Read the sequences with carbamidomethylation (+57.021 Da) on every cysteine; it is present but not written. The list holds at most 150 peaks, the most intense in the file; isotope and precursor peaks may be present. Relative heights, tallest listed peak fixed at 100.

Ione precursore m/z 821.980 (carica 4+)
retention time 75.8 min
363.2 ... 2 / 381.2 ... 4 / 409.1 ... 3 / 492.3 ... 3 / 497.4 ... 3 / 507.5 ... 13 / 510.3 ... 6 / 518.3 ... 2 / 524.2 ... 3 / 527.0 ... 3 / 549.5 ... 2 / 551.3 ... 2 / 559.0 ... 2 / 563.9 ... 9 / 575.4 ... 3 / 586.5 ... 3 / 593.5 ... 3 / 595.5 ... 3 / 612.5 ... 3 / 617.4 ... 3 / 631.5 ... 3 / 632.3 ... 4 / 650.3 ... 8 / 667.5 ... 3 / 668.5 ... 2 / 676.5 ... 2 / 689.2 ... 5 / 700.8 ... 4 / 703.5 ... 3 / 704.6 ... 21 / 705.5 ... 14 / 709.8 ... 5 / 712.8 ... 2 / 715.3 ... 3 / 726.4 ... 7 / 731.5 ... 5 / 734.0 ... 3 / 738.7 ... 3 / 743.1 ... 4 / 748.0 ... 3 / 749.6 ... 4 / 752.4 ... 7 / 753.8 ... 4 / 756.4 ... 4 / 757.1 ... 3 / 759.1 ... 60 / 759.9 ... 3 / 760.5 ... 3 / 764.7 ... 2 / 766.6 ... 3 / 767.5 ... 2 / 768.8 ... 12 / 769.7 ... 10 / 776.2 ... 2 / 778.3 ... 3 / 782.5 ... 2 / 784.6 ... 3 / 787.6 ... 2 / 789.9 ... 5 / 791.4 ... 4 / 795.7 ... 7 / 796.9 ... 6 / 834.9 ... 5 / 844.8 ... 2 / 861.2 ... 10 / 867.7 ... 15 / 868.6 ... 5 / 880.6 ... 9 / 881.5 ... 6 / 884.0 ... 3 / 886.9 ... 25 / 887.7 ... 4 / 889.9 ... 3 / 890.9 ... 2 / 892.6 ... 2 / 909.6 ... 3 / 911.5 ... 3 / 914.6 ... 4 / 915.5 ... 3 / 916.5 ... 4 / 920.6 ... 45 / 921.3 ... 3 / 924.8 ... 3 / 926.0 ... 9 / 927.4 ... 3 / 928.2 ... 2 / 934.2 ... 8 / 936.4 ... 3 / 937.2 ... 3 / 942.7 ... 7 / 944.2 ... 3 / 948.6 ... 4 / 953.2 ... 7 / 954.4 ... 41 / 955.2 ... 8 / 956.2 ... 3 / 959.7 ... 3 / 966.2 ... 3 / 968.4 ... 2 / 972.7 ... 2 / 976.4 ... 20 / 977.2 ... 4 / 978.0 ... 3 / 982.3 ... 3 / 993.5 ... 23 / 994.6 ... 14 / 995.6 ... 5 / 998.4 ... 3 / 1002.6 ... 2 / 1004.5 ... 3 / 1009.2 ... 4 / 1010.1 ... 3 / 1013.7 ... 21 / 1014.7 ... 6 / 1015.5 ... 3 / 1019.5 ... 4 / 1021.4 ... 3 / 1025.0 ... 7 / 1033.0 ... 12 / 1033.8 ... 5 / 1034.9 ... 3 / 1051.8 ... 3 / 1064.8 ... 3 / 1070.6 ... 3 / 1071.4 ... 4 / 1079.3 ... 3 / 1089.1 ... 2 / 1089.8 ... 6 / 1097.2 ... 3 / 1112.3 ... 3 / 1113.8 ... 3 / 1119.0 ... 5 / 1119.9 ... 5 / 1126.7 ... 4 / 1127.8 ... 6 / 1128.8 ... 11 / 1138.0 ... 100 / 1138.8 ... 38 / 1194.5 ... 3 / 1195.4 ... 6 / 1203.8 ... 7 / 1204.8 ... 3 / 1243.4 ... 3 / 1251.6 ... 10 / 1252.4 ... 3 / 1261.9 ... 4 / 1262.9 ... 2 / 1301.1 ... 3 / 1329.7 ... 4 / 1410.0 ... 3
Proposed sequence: QPSITTGVNIPIITELAKPGKLPLVSVNQEK - 99%
PTMs: none
Formula: C148H254N38O45
Monoisotopic mass: 3283.8755 Da
Share of listed intensity explained: 49%
Bonds covered: 16 of 30
Measured neutral mass: 3283.891 Da
Order taken from the database: Q1-I4, N9-I10, P11-I12, L16-A17, K18-K21, P23-V25, N28-K31
Peak identities: [(1138.0, "y21(2+)"), (759.1, "y21(3+)"), (920.6, "y26(3+)"), (954.4, "y27(3+)"), (886.9, "y25(3+)"), (993.5, "b10-18"), (1013.7, "y9"), (704.6, "y6"), (976.4, "y18(2+)"), (867.7, "y24(3+)"), (994.6, "b10-18 13C"), (507.5, "y9(2+)"), (1033.0, "y19(2+)"), (768.8, "y14(2+)"), (1128.8, "y21-18(2+)"), (1251.6, "y23(2+)"), (861.2, "y16(2+)"), (926.0, "y17(2+)"), (880.6, "b9-18 or y25-18(3+)"), (563.9, "y10(2+)"), (1014.7, "y9 13C"), (1126.7, "y10"), (617.4, "y5"), (518.3, "y4")]

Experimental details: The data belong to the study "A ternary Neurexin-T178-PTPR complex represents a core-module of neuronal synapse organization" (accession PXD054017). Species in the dataset: Mus musculus and Rattus norvegicus. Recorded for this sample: material: brain membrane fraction; treatment: affinity purification with anti-NRX1-3; method: Orbitrap Elite, CID top10. The protease used was trypsin. Tandem mass spectra were obtained by CID. The fragment scans are low resolution (about ±0.5 m/z).